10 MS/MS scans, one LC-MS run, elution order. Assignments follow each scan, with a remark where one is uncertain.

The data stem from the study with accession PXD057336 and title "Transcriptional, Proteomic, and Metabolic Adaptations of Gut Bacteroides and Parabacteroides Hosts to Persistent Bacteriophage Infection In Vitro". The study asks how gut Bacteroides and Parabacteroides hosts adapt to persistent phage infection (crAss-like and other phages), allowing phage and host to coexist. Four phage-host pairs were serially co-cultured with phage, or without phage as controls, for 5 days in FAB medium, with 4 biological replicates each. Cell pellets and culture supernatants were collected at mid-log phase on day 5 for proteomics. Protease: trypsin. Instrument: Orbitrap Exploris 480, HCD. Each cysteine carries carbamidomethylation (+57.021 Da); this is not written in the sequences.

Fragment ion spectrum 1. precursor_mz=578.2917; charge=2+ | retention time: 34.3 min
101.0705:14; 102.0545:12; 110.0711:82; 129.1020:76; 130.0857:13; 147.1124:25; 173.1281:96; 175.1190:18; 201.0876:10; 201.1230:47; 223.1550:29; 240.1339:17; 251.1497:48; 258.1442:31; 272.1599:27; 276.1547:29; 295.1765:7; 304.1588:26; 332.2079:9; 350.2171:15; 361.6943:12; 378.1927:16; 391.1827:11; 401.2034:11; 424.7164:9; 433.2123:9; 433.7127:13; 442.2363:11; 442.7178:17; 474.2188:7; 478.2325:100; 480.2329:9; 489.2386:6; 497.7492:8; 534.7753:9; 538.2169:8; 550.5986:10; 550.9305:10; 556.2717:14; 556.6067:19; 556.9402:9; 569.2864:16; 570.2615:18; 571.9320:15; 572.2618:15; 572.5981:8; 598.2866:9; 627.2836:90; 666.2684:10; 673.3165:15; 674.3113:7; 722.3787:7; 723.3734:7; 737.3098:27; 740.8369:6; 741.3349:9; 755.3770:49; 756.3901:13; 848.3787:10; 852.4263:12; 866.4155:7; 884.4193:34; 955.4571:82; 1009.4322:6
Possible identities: {"SIAEKGHEER": "secure, 99%"}
Observed mass: 1154.569 Da
Matched peaks: 175.1190 y1 | 304.1588 y2 | 570.2615 y4 | 627.2836 y5 | 755.3770 y6 | 378.1927 y6^2 | 884.4193 y7 | 442.7178 y7^2 | 955.4571 y8 | 478.2325 y8^2 | 534.7753 y9^2 | 201.1230 b2 | 272.1599 b3 | 401.2034 b4 | 723.3734 b7 | 852.4263 b8 | 866.4155 y7-H2O | 433.7127 y7-H2O^2 | 173.1281 a2 | 569.2864 precursor-H2O^2 | 201.0876 int AE | 240.1339 int EK-H2O | 258.1442 int EK | 102.0545 E immonium | 110.0711 H immonium

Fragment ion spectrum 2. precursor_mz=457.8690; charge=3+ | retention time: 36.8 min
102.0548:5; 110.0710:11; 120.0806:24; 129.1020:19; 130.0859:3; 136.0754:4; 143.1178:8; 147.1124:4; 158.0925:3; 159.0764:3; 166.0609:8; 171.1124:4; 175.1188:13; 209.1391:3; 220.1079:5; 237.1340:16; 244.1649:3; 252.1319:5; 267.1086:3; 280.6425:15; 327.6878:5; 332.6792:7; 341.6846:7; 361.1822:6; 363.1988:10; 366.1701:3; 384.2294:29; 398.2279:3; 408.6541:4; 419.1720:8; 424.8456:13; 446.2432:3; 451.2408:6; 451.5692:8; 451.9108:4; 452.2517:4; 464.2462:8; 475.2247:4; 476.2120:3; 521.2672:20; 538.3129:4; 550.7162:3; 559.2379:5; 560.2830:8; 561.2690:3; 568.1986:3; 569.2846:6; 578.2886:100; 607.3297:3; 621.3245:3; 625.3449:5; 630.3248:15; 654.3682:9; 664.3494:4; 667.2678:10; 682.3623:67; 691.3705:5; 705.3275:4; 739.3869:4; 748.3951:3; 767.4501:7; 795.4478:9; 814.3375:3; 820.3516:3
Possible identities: {"VHEGEDFT[Dehydrated]NADR": "favoured, 70%", "another sequence or form": "outside chance, 30%"}
Observed mass: 1370.585 Da
Matched peaks: 175.1188 y1 | 361.1822 y3 | 475.2247 y4 | 705.3275 y6 | 820.3516 y7 | 424.8456 y11^3 | 237.1340 b2 | 667.2678 b6 | 814.3375 b7 | 158.0925 y1-NH3 | 209.1391 a2 | 102.0548 E immonium | 110.0710 H immonium | 120.0806 F immonium

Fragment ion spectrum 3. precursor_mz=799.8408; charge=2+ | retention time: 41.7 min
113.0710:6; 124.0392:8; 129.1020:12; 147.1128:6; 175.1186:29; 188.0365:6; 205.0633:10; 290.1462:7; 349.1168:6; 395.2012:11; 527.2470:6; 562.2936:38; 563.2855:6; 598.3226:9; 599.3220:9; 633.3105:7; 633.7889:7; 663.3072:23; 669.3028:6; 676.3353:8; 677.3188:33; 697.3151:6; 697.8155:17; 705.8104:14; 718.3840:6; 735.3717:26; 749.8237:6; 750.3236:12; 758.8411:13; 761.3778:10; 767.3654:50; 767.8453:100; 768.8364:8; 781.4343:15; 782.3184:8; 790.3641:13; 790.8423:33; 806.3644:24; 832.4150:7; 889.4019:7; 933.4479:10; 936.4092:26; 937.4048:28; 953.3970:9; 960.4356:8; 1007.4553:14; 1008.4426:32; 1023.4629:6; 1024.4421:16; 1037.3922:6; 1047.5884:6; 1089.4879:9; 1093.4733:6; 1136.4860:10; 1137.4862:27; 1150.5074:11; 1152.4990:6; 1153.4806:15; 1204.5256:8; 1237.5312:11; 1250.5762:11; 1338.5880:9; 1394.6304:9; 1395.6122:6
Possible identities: {"GM[Oxidation]GSLEAMEN[Deamidated]GSKDR": "secure, 99%"}
Observed mass: 1597.667 Da
Matched peaks: 175.1186 y1 | 290.1462 y2 | 562.2936 y5 | 677.3188 y6 | 806.3644 y7 | 937.4048 y8 | 1008.4426 y9 | 1137.4862 y10 | 1250.5762 y11 | 669.3028 y12^2 | 1394.6304 y13 | 697.8155 y13^2 | 205.0633 b2 | 349.1168 b4 | 1037.3922 b10 | 527.2470 b6-CH4SO | 767.8453 precursor-CH4SO^2 | 790.8423 precursor-H2O^2

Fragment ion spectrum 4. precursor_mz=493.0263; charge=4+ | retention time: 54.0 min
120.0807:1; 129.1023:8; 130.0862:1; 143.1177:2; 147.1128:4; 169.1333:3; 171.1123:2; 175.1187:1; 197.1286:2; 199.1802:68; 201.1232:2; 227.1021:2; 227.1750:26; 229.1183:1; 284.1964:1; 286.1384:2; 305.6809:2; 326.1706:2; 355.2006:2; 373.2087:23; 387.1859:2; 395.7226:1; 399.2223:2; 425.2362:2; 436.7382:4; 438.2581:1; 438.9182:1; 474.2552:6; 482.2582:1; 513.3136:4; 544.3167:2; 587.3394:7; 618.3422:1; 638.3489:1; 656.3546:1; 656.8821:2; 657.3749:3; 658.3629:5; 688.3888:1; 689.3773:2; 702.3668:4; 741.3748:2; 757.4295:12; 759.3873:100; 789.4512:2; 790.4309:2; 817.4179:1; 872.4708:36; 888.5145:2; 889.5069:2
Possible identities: {"LKDTPTPVEVVTAN[Deamidated]DIKK": "favoured, 80%", "another sequence or form": "outside chance, 20%"}
Observed mass: 1968.076 Da
Matched peaks: 147.1128 y1 | 618.3422 y5 | 689.3773 y6 | 790.4309 y7 | 395.7226 y7^2 | 889.5069 y8 | 373.2087 y10^3 | 657.3749 y12^2 | 656.3546 b6 | 129.1023 y1-H2O | 130.0862 y1-NH3 | 872.4708 y8-NH3 | 436.7382 y8-NH3^2 | 638.3489 b6-H2O | 482.2582 b9-H2O^2 | 326.1706 int PVE | 387.1859 int VTAN[Deamidated] | 425.2362 int PVEV

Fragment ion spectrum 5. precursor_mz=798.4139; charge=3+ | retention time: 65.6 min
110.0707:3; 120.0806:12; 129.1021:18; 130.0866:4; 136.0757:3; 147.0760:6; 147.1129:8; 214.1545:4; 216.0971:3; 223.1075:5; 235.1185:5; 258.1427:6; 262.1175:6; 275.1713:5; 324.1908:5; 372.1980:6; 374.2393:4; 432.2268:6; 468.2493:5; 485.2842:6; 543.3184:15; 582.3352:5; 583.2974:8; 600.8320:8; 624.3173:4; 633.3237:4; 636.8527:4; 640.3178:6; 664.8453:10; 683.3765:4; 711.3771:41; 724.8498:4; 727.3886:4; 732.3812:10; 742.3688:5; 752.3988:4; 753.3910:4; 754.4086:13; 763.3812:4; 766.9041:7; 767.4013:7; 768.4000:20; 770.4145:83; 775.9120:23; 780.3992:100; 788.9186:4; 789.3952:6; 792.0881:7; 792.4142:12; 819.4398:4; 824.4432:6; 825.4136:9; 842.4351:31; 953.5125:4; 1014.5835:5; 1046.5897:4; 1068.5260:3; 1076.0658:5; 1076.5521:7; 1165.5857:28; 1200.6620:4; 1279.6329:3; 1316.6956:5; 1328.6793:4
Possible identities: {"QLTLDRDPHGNVQVSLIETEK with an M+1 precursor": "probable, 85%", "another sequence or form": "outside chance, 15%"}
Observed mass: 2392.220 Da (M+1 peak)
Matched peaks: 147.1129 y1 | 819.4398 y7 | 1046.5897 y9 | 1316.6956 y12 | 727.3886 y13^2 | 775.9120 y14^2 | 1076.0658 y19^2 | 842.4351 b7 | 1076.5521 b9 | 624.3173 b11^2 | 129.1021 y1-H2O | 130.0866 y1-NH3 | 258.1427 y2-H2O | 766.9041 y14-H2O^2 | 767.4013 y14-NH3^2 | 825.4136 b7-NH3 | 1328.6793 b12-H2O | 664.8453 b12-H2O^2 | 214.1545 a2 | 792.0881 precursor-H2O^3 | 792.4142 precursor-NH3^3 | 110.0707 H immonium

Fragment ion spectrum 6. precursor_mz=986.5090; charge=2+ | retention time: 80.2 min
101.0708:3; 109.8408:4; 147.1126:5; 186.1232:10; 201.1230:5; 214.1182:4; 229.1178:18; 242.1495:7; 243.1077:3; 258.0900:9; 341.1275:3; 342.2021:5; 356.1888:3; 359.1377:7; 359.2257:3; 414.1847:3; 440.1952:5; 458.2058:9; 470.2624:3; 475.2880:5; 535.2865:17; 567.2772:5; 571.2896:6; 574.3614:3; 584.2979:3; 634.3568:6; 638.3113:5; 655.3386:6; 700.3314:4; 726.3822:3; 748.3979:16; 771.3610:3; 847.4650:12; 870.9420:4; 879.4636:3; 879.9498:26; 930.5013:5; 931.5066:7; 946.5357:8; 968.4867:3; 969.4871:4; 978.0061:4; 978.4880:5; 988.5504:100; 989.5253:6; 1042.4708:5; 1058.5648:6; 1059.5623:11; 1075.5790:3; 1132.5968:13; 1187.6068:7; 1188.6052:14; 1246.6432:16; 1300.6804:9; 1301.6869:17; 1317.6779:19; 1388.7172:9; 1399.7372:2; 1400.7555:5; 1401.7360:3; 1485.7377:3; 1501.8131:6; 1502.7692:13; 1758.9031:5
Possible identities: {"VELQNAANGEVVNVGW[Dioxidation]IK": "probable, 85%", "another sequence or form": "outside chance, 15%"}
Observed mass: 1971.003 Da
Matched peaks: 147.1126 y1 | 535.2865 y4 | 634.3568 y5 | 748.3979 y6 | 847.4650 y7 | 946.5357 y8 | 1075.5790 y9 | 1132.5968 y10 | 1246.6432 y11 | 1317.6779 y12 | 1388.7172 y13 | 1502.7692 y14 | 229.1178 b2 | 342.2021 b3 | 470.2624 b4 | 584.2979 b5 | 655.3386 b6 | 726.3822 b7 | 1485.7377 y14-NH3 | 567.2772 b5-NH3 | 638.3113 b6-NH3 | 201.1230 a2 | 978.0061 precursor-NH3^2 | 243.1077 int ANG | 101.0708 Q immonium

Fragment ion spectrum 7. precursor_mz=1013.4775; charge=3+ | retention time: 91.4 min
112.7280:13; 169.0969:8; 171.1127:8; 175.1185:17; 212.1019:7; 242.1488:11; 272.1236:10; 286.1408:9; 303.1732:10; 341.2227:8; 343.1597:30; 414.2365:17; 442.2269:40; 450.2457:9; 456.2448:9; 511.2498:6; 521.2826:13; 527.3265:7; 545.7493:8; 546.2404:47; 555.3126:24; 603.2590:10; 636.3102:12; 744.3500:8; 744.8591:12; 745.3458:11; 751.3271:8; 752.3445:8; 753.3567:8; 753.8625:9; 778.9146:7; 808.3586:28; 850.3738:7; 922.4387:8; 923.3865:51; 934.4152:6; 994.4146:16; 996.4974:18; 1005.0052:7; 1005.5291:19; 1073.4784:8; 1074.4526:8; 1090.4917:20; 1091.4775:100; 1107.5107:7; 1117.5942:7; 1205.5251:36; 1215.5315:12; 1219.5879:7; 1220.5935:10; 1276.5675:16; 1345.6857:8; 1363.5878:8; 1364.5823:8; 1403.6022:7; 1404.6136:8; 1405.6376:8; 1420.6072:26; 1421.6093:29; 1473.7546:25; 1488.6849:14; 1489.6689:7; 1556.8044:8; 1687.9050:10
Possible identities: {"VADGVISTSEM[Oxidation]IGQTLGSANPAN[Deamidated]GDDAFQR": "secure, 99%"}
Observed mass: 3037.411 Da
Matched peaks: 175.1185 y1 | 303.1732 y2 | 450.2457 y3 | 521.2826 y4 | 636.3102 y5 | 751.3271 y6 | 808.3586 y7 | 923.3865 y8 | 994.4146 y9 | 1091.4775 y10 | 546.2404 y10^2 | 1205.5251 y11 | 603.2590 y11^2 | 1276.5675 y12 | 1363.5878 y13 | 1420.6072 y14 | 171.1127 b2 | 286.1408 b3 | 343.1597 b4 | 442.2269 b5 | 555.3126 b6 | 1219.5879 b12 | 1074.4526 y10-NH3 | 1488.6849 b15-NH3 | 414.2365 a5 | 169.0969 int PA | 212.1019 int NP | 272.1236 int DGV | 1220.5935 b12 13C | 1364.5823 y13 13C | 1421.6093 y14 13C

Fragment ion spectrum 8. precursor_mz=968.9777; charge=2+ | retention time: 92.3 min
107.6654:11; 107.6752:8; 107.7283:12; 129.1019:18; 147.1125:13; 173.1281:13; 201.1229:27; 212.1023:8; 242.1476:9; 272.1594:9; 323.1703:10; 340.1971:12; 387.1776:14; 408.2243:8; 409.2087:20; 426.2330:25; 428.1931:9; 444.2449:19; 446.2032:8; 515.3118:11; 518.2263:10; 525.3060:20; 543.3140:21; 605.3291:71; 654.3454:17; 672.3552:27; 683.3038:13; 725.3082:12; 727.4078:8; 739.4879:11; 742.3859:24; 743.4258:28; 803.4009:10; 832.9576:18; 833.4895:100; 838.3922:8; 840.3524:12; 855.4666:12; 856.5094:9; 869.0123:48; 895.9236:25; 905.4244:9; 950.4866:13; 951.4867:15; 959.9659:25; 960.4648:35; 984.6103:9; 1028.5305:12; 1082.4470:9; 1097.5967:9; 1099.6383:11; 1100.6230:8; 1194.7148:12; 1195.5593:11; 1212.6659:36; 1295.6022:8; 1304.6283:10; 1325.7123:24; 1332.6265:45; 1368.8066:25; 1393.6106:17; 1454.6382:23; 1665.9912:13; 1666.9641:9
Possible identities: {"CEPN[Ammonia-loss]KLDELLHPVFDK": "uncertain, 50%", "another sequence or form": "uncertain, 50%"}
Observed mass: 1935.941 Da
Matched peaks: 147.1125 y1 | 409.2087 y3 | 605.3291 y5 | 742.3859 y6 | 855.4666 y7 | 1097.5967 y9 | 1325.7123 y11 | 727.4078 y12^2 | 840.3524 b7 | 1195.5593 b10 | 1332.6265 b11 | 895.9236 b15^2 | 129.1019 y1-H2O | 654.3454 y11-H2O^2 | 1304.6283 a11 | 959.9659 precursor-H2O^2 | 960.4648 precursor-NH3^2 | 323.1703 int PN[Ammonia-loss]K

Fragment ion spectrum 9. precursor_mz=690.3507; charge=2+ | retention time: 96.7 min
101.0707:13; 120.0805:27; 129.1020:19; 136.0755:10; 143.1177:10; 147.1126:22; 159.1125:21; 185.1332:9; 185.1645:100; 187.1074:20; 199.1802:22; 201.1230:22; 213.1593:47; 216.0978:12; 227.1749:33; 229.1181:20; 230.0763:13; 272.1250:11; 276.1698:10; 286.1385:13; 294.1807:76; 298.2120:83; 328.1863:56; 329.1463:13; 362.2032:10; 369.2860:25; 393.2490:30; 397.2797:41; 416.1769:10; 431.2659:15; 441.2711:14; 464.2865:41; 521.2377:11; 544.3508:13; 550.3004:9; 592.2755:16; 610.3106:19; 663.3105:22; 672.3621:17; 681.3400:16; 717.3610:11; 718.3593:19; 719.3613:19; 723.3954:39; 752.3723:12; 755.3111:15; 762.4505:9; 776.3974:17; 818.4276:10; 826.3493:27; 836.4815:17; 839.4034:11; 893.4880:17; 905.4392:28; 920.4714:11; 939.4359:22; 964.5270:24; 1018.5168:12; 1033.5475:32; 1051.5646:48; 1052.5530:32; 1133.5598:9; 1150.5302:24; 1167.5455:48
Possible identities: {"VLDLIAHMASVN[Ammonia-loss]N": "outside chance, 35%", "VLDLIAHMASVNN[Ammonia-loss]": "outside chance, 35%", "another sequence or form": "outside chance, 30%"}
These differ only in where the modification sits.
Observed mass: 1378.687 Da
Matched peaks (best match): 230.0763 y2 | 329.1463 y3 | 416.1769 y4 | 755.3111 y7 | 826.3493 y8 | 939.4359 y9 | 1167.5455 y11 | 213.1593 b2 | 328.1863 b3 | 441.2711 b4 | 762.4505 b7 | 893.4880 b8 | 964.5270 b9 | 1051.5646 b10 | 1033.5475 b10-H2O | 185.1645 a2 | 681.3400 precursor-H2O^2 | 298.2120 int LIA

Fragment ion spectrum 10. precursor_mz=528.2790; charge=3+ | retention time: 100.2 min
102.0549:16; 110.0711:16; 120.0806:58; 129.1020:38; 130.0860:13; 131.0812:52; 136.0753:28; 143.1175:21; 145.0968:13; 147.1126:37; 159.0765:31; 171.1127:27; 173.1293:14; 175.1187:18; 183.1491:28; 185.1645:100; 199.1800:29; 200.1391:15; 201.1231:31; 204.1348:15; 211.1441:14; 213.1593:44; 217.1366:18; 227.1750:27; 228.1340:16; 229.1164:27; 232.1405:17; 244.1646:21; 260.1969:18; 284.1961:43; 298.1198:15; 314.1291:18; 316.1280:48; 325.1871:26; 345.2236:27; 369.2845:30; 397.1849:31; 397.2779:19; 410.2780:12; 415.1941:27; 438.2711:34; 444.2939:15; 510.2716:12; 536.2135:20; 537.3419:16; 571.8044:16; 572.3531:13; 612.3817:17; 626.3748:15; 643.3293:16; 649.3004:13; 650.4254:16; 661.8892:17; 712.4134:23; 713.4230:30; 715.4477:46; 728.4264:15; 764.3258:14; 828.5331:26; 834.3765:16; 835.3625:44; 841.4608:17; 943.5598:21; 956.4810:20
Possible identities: {"EWVIVDAT[Dehydrated]DQVLGR": "uncertain, 40%", "EWVIVDATD[Dehydrated]QVLGR": "outside chance, 35%", "EWVIVD[Dehydrated]ATDQVLGR": "outside chance, 10%"}
These differ only in where the modification sits.
From protein: Large ribosomal subunit protein uL13 (rplM, A0A139LT76)
Organism: Bacteroides intestinalis
Observed mass: 1581.815 Da
Matched peaks (best match): 175.1187 y1 | 232.1405 y2 | 345.2236 y3 | 444.2939 y4 | 572.3531 y5 | 841.4608 y8 | 956.4810 y9 | 316.1280 b2 | 415.1941 b3 | 298.1198 b2-H2O | 397.1849 b3-H2O | 510.2716 b4-H2O | 102.0549 a1